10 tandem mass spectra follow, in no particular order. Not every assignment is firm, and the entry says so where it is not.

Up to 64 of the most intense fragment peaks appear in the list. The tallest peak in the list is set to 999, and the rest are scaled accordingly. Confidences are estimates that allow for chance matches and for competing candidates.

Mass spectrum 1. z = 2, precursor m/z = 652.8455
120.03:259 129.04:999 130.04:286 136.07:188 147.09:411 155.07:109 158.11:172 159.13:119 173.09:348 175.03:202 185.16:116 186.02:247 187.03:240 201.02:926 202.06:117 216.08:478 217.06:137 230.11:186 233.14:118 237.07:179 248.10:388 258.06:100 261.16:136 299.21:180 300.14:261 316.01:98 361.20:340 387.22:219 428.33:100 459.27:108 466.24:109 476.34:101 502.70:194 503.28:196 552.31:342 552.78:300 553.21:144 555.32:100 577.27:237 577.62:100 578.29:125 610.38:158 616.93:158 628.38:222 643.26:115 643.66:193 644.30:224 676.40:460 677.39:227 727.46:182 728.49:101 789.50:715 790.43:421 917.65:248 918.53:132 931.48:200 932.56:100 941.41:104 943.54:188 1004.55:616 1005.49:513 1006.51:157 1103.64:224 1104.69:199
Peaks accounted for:
147.09: y1
173.09: a2
201.02: b2
387.22: b4
459.27: y8²⁺
552.31: y10²⁺
610.38: b6-H2O
628.38: b6
643.66: precursor-H2O²⁺
676.40: y6
677.39: y6+i
789.50: y7
790.43: y7+i
917.65: y8
918.53: y8+i
1103.64: y10
Peptide call: EAEGKLAAQMQK as its M+1 isotope
Conf.: 20%
Lower-ranked matches: EKEELMERLK 15%; none of these 65%
More than one peptide fits the precursor and some of the fragments.
Measured neutral mass: 1303.676 Da (M+1 peak)

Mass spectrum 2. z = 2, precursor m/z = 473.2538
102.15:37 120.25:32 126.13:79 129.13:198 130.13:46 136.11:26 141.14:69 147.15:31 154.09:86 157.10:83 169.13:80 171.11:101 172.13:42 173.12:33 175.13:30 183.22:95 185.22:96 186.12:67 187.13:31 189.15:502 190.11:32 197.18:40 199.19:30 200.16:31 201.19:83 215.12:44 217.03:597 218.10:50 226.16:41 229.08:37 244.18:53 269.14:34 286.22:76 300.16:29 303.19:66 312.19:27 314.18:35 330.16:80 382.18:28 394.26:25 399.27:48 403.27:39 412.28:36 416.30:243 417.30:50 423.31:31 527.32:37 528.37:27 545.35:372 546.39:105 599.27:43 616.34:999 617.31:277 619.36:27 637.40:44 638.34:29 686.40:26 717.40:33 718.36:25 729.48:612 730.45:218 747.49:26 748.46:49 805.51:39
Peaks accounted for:
171.11: y1-H2O
189.15: y1
217.03: b2
286.22: y2-NH3
303.19: y2
312.19: b3-H2O
330.16: b3
399.27: y3-NH3
416.30: y3
417.30: y3+i
527.32: y4-H2O
545.35: y4
546.39: y4+i
616.34: y5
617.31: y5+i
729.48: y6
730.45: y6+i
Peptide call: SEIAELNR[+14.0157]
Conf.: 90%
Lower-ranked matches: none
Formula: C39H68N12O15
Bonds covered: 6 of 7
Organism: Homo sapiens
Measured neutral mass: 944.493 Da

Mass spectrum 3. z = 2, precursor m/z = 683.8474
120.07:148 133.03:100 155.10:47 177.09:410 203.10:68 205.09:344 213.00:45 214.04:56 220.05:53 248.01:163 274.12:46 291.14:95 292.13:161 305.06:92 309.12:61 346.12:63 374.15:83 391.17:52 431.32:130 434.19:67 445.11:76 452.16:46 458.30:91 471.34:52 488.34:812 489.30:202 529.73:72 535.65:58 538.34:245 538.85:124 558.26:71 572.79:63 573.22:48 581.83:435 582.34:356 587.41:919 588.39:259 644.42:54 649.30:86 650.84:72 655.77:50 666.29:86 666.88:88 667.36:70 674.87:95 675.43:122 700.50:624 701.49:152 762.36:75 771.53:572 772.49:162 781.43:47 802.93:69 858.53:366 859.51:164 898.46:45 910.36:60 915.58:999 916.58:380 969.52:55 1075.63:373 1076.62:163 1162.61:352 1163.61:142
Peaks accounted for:
120.07: immonium F
177.09: a2
205.09: b2
274.12: b3-H2O
292.13: b3
374.15: y3
431.32: y4
434.19: b4-H2O
452.16: b4
458.30: y10²⁺
471.34: y5-NH3
488.34: y5
489.30: y5+i
538.34: y11²⁺
581.83: y12²⁺
587.41: y6
588.39: y6+i
649.30: b7-H2O
674.87: precursor-H2O²⁺
700.50: y7
701.49: y7+i
762.36: b8-H2O
771.53: y8
772.49: y8+i
858.53: y9
859.51: y9+i
898.46: y10-NH3
915.58: y10
916.58: y10+i
1075.63: y11
1076.62: y11+i
1162.61: y12
1163.61: y12+i
Peptide call: GFSC[+57.0215]GSAIVGGGK[+14.0157]R
Conf.: 65%
Lower-ranked matches: GFSC[+57.0215]GSAIVGGGKR[+14.0157] 25%
Too few site-determining ions to place the modification firmly.
Organism: Homo sapiens
Measured neutral mass: 1365.680 Da

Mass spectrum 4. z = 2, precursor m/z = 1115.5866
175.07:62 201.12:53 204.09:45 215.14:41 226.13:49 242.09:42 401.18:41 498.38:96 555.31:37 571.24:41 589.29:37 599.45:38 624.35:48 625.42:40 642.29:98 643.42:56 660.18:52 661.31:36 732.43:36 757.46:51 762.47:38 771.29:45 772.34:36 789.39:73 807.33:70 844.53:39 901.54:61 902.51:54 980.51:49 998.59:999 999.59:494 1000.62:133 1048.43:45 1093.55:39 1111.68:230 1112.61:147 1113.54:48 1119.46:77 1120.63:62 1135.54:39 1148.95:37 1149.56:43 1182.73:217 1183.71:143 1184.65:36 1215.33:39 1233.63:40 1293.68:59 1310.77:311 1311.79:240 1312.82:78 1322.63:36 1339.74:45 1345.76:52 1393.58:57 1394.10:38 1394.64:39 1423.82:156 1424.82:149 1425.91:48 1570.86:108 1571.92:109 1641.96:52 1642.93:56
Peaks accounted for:
175.07: y1
242.09: b3-H2O
401.18: y3
498.38: y4
571.24: b6-H2O
589.29: b6
599.45: y5
642.29: b7-H2O
660.18: b7
757.46: y7
789.39: b8-H2O
807.33: b8
844.53: y8
901.54: y9
980.51: y10-H2O
998.59: y10
999.59: y10+i
1048.43: b10
1111.68: y11
1112.61: y11+i
1119.46: b11
1120.63: b11+i
1182.73: y12
1183.71: y12+i
1293.68: y13-NH3
1310.77: y13
1311.79: y13+i
1423.82: y14
1424.82: y14+i
1570.86: y15
1571.92: y15+i
1641.96: y16
1642.93: y16+i
Peptide call: STAE[+14.0157]GEAFIQALPGSGTTPLLR
Conf.: 50%
Lower-ranked matches: STAEGE[+14.0157]AFIQALPGSGTTPLLR 35%
Too few site-determining ions to place the modification firmly.
Organism: Homo sapiens
Measured neutral mass: 2229.159 Da

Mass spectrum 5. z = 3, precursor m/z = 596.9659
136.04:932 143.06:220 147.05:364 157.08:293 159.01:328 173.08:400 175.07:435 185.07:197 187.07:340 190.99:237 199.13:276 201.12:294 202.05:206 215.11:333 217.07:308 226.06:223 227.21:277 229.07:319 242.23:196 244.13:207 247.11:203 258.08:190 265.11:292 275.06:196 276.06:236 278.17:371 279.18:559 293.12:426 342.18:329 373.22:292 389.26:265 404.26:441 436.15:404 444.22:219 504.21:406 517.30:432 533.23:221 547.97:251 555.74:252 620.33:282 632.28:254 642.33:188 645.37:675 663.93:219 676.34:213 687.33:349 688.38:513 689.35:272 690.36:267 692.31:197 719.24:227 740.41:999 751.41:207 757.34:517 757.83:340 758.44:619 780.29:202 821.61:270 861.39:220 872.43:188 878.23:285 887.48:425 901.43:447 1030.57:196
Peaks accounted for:
136.04: immonium Y
157.08: y1-H2O
175.07: y1
258.08: b2-H2O
276.06: b2 or b4²⁺
342.18: y8³⁺
373.22: y6²⁺
389.26: y3
504.21: y4
555.74: y9²⁺
620.33: y10²⁺
632.28: y5
751.41: b12²⁺
757.34: y12²⁺
821.61: y13²⁺
Peptide call: FKME[+14.0157]ESYDLKDTLR
Conf.: 75%
Lower-ranked matches: FKMEE[+14.0157]SYDLKDTLR 10%; none of these 15%
Too few site-determining ions to place the modification firmly.
Organism: Homo sapiens
Measured neutral mass: 1787.876 Da

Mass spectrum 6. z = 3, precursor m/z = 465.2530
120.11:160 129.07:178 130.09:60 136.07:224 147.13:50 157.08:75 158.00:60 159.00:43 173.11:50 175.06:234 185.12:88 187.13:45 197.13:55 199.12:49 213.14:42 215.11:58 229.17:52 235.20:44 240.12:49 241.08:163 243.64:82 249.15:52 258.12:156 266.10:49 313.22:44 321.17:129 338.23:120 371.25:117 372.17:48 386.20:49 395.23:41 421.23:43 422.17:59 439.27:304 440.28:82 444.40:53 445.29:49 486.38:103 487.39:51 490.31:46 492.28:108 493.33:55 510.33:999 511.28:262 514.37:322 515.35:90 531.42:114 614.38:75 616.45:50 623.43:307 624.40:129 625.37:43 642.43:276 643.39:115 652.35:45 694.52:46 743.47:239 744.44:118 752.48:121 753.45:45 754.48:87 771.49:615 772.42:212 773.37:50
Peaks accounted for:
136.07: immonium Y
175.06: y1
258.12: b2
321.17: y2-NH3
338.23: y2
371.25: b3
421.23: y3-H2O
439.27: y3
440.28: y3+i
486.38: a4
492.28: y4-H2O
510.33: y4
511.28: y4+i
514.37: b4
515.35: b4+i
623.43: y5
624.40: y5+i
642.43: b5
643.39: b5+i
752.48: y6
754.48: b6-NH3
771.49: b6
772.42: b6+i
Peptide call: TRLE[+14.0157]QEIATYR
Conf.: 90%
Lower-ranked matches: none
Formula: C60H100N18O20
Bonds covered: 9 of 10
Measured neutral mass: 1392.737 Da

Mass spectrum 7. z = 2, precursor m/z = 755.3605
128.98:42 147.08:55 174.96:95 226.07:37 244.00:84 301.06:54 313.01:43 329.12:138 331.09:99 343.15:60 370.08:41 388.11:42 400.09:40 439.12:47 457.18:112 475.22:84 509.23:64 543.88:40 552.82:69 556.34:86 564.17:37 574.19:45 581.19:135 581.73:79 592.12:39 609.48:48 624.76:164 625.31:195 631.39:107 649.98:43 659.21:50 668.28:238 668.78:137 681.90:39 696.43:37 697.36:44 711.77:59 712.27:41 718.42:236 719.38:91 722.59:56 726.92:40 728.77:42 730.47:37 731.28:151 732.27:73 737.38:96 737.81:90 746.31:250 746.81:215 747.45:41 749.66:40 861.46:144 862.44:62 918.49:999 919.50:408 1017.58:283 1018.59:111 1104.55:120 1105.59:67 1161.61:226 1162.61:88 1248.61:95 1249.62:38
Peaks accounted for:
147.08: a2
174.96: b2 or y1
244.00: b3-H2O
329.12: y3
331.09: b4-H2O
388.11: b5-H2O
457.18: y4
475.22: b6-H2O
509.23: y10²⁺
552.82: y11²⁺
564.17: a7
574.19: b7-H2O
581.19: y12²⁺
592.12: b7
625.31: y13²⁺
631.39: y6
668.28: y14²⁺ or b15²⁺
711.77: y15²⁺
718.42: y7
719.38: y7+i
746.31: precursor-H2O²⁺
861.46: y8
862.44: y8+i
918.49: y9
919.50: y9+i
1017.58: y10
1018.59: y10+i
1104.55: y11
1105.59: y11+i
1161.61: y12
1162.61: y12+i
1248.61: y13
1249.62: y13+i
Peptide call: SSSSGSVGE[+14.0157]SSSKGPR
Conf.: 90%
Lower-ranked matches: none
Formula: C58H100N20O27
Bonds covered: 11 of 15
Organism: Homo sapiens
Measured neutral mass: 1508.706 Da

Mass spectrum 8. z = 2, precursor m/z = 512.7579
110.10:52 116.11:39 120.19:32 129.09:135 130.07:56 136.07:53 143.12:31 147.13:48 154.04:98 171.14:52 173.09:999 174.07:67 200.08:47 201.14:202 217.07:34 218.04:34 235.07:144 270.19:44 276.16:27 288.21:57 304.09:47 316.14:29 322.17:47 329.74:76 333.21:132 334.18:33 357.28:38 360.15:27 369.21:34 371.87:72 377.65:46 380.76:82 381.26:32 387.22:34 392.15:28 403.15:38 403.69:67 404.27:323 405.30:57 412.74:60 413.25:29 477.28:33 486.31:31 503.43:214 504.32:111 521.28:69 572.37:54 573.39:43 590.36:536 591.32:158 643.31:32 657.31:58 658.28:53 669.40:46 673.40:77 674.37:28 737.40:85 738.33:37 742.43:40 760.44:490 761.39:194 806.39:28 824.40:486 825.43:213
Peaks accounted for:
171.14: y1-H2O
173.09: a2
201.14: b2
270.19: b3-H2O
276.16: y2
288.21: b3
333.21: y3
387.22: y4-NH3
404.27: y4
405.30: y4+i
486.31: y5-NH3
503.43: y5
572.37: y6-H2O
590.36: y6
591.32: y6+i
737.40: y7
738.33: y7+i
806.39: y8-H2O
824.40: y8
825.43: y8+i
Peptide call: SISM[+15.9949]SVAGSR[+14.0157]
Conf.: 90%
Lower-ranked matches: none
Formula: C40H73N13O16S
Bonds covered: 7 of 9
Organism: Homo sapiens
Measured neutral mass: 1023.501 Da

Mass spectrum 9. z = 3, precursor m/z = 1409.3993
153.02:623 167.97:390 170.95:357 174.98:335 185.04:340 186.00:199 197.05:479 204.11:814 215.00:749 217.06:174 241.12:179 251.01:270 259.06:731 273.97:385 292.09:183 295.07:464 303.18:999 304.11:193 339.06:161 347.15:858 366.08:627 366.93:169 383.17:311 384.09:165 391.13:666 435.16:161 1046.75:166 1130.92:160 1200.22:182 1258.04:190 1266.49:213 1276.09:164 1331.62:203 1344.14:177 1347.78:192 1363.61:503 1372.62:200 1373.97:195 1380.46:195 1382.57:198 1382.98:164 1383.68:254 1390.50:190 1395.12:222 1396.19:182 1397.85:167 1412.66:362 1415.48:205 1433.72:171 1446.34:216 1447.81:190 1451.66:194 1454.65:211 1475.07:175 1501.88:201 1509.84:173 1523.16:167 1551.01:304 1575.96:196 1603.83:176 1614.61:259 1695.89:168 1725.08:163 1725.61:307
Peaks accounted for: nothing assigned
Peptide call: unassigned
Measured neutral mass: 4225.176 Da

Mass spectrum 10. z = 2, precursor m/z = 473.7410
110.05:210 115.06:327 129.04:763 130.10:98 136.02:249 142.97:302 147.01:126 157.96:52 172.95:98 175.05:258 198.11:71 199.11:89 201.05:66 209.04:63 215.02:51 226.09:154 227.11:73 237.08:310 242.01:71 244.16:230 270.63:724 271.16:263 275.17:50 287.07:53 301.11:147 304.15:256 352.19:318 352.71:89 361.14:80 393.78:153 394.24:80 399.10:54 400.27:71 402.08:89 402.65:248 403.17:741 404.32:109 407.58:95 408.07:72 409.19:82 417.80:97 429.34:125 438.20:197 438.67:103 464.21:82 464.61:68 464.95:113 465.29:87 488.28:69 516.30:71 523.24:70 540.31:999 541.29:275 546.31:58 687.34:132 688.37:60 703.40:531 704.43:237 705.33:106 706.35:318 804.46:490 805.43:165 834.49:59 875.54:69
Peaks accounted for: nothing assigned
Peptide call: none found
Measured neutral mass: 945.467 Da

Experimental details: Sample species: Homo sapiens. Pilot clinical proteomics study testing whether proteins measured in residual ThinPrep cervical cytology samples (notably MCM3 and EVPL) can discriminate women with no lesion (NILM), ASC-US and low-grade lesion or worse (≥LSIL). These runs are the label-free DDA shotgun analyses of individual patient ThinPrep samples, measured in monthly batches on two Orbitrap instruments; targeted PRM was used for quantification. Enzyme: trypsin. The fragment scans are low resolution (about ±0.5 m/z).